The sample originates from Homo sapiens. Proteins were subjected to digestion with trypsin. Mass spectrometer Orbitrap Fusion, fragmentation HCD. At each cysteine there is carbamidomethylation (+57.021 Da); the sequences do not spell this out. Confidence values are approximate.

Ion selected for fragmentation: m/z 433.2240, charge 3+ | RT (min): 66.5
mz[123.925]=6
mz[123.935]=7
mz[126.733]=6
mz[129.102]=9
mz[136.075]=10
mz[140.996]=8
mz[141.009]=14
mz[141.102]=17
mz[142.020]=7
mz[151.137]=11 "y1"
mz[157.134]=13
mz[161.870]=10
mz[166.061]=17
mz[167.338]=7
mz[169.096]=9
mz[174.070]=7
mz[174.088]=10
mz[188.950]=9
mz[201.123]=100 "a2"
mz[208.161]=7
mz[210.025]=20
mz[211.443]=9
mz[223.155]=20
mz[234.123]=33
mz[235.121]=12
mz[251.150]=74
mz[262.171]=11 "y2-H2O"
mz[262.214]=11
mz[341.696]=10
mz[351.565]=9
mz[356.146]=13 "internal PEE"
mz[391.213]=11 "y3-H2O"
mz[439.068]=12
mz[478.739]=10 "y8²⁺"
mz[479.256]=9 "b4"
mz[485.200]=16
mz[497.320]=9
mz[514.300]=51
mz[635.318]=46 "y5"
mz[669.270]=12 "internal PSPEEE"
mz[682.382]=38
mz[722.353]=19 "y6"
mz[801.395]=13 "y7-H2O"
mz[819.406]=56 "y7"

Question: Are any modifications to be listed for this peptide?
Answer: Yes. To report: a SILAC label on K11.

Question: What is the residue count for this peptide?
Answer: The peptide is 11 residues long.

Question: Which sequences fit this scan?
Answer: DLLHPSPEEEK[Label:2H(4)]
Assignment confidence: 0.99

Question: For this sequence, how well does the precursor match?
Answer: +0.2 ppm, based on a calculated m/z of 433.2239.

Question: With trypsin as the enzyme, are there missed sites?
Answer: None.